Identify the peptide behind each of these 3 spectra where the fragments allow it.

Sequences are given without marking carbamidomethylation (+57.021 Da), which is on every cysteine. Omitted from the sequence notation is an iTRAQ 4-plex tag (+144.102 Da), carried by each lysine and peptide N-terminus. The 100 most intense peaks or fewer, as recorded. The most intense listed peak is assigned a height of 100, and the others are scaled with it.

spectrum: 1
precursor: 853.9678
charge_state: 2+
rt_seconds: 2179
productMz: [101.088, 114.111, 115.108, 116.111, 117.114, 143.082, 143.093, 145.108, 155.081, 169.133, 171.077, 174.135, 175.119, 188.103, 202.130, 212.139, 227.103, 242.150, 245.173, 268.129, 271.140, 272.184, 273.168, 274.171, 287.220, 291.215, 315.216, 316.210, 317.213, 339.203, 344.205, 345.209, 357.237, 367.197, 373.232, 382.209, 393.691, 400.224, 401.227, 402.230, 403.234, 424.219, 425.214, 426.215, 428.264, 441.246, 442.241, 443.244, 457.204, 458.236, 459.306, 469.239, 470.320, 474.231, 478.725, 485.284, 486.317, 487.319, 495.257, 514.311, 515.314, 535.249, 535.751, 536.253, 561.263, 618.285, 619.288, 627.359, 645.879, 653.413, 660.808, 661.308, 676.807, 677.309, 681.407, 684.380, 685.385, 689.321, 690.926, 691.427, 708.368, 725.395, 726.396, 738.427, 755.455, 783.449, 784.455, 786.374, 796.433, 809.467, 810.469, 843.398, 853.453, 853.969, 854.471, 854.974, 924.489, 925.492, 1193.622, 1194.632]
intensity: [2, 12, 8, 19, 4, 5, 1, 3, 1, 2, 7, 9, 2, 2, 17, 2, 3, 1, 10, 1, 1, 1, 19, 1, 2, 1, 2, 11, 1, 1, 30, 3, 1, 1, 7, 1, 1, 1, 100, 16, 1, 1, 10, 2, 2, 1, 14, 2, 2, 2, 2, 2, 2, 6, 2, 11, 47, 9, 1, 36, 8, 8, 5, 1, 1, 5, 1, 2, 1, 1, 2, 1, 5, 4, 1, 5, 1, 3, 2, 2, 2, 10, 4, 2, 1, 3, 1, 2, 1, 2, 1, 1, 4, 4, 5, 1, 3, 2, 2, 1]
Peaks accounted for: 114.11 is reporter, 115.11 is reporter, 116.11 is reporter, 117.11 is reporter, 143.08 is int AA, 145.11 is intact tag, 155.08 is int GP, 171.08 is int P(ox)G, 174.14 is a1, 175.12 is y1, 202.13 is b1, 242.15 is int AGL, 245.17 is a2, 268.13 is int P(ox)GP, 273.17 is b2, 274.17 is b2 13C, 316.21 is a3, 317.21 is a3 13C, 344.21 is b3, 345.21 is b3 13C, 373.23 is a4, 401.23 is b4, 402.23 is b4 13C, 403.23 is b4 13C2, 425.21 is y4-NH3, 426.22 is y4-NH3 13C, 442.24 is y4, 443.24 is y4 13C, 469.24 is int P(ox)GVAGA, 486.32 is a5, 487.32 is a5 13C, 514.31 is b5, 515.31 is b5 13C, 627.36 is b6, 684.38 is b7, 685.39 is b7 13C, 708.37 is y7-NH3, 725.40 is y7, 726.40 is y7 13C, 755.46 is a8, 783.45 is b8, 784.46 is b8 13C, 796.43 is y8, 853.97 is p²⁺, 854.47 is p²⁺ 13C, 854.97 is p²⁺ 13C2, 924.49 is y10, 925.49 is y10 13C, 1193.62 is y13, 1194.63 is y13 13C
Assignment: GAAGLP(ox)GVAGAP(ox)GLP(ox)GPR - uncertain, 45%; alternatively GAAGLP(ox)GVAGAP(ox)GLPGP(ox)R - outside chance, 25%

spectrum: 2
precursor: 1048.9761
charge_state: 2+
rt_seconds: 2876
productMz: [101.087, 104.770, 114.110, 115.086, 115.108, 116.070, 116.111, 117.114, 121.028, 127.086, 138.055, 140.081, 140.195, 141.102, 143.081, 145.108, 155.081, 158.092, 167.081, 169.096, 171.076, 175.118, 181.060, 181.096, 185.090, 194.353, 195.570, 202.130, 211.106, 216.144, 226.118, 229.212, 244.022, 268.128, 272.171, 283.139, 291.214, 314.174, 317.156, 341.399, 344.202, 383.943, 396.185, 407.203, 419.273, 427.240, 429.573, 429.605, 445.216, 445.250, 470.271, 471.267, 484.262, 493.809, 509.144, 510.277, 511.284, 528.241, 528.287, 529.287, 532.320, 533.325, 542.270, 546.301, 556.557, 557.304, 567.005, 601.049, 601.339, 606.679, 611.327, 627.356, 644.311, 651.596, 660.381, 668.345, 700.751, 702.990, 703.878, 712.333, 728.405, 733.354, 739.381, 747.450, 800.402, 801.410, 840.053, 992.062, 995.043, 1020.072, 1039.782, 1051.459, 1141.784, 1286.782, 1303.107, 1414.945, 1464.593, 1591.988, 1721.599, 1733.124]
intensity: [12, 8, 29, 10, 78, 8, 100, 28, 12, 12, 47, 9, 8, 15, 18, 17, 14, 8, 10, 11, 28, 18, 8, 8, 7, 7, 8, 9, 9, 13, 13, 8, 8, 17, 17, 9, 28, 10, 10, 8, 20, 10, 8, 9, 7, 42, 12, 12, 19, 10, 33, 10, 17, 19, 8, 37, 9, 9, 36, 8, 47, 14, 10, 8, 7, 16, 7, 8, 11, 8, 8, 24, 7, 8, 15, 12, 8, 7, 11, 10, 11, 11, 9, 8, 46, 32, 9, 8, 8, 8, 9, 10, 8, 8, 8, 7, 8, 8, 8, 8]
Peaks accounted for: 114.11 is reporter, 115.11 is reporter, 116.11 is reporter, 117.11 is reporter, 145.11 is intact tag, 158.09 is y1-NH3, 175.12 is y1, 216.14 is b1, 272.17 is y2, 344.20 is b2, 427.24 is b3-H2O, 445.25 is b3, 470.27 is y4, 528.29 is b4-H2O, 529.29 is b4-H2O 13C, 546.30 is b4, 557.30 is y5, 627.36 is b5-H2O, 728.41 is b6-H2O, 800.40 is y7, 801.41 is y7 13C
Assignment: AQTTVTCM(ox)EN(deam)GWSPTPR - probable, 90%
Molecular formula: C84[13C]3H137N24[15N]O31S2
Order not shown by the fragments: V5-N10, G11-W12, P14-T15

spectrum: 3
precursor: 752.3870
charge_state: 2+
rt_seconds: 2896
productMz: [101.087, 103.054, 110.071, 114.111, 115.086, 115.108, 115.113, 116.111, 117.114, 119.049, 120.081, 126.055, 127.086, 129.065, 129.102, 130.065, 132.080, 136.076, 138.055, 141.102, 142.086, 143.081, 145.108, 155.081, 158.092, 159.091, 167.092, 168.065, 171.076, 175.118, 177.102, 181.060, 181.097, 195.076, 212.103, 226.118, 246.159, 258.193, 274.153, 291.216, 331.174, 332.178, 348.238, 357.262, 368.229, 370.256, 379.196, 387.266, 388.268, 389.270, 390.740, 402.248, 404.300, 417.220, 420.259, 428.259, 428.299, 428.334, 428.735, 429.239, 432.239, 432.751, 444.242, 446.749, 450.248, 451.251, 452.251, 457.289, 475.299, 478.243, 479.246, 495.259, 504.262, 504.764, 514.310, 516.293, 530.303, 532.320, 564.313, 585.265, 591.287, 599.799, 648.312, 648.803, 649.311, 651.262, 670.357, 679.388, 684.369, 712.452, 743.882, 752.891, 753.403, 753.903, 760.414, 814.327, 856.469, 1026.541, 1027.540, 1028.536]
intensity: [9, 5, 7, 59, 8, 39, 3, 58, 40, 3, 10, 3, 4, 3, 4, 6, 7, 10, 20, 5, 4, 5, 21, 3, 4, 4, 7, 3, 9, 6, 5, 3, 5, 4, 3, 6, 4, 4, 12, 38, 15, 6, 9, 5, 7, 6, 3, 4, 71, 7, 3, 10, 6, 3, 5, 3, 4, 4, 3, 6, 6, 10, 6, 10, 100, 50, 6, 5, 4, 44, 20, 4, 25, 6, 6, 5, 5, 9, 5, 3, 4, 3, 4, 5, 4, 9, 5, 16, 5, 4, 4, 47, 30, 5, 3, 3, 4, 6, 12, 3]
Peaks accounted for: 114.11 is reporter, 115.11 is reporter, 115.11 is reporter, 116.11 is reporter, 117.11 is reporter, 120.08 is immonium F, 145.11 is intact tag, 158.09 is y1-NH3, 175.12 is y1, 246.16 is a1, 274.15 is b1, 331.17 is b2, 332.18 is b2 13C, 428.74 is y8²⁺, 450.25 is a3, 451.25 is a3 13C, 452.25 is a3 13C2, 478.24 is b3, 479.25 is b3 13C, 585.27 is int P(ox)GPP(ox)GF, 591.29 is b4, 648.31 is b5, 649.31 is b5 13C, 743.88 is p-NH3²⁺, 856.47 is y8, 1026.54 is y10
Assignment: EGFP(ox)GPP(ox)GFIGPR - uncertain, 50%

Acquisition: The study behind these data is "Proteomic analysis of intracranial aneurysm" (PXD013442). Sample origin: Homo sapiens. Pooled tissue disrupted in liquid nitrogen, lysed in 0.5% SDS/100 mM TEAB, BCA assay; serum pooled and depleted with MARS-14 column; iTRAQ labelling; LC-MS/MS on LTQ Orbitrap. Sample details: material: brain vessel tissue; groups in itraq mix: control and three intracranial aneurysm subgroups (pooled). The digest was prepared with trypsin. Tandem mass spectra were obtained on LTQ Orbitrap by means of HCD fragmentation.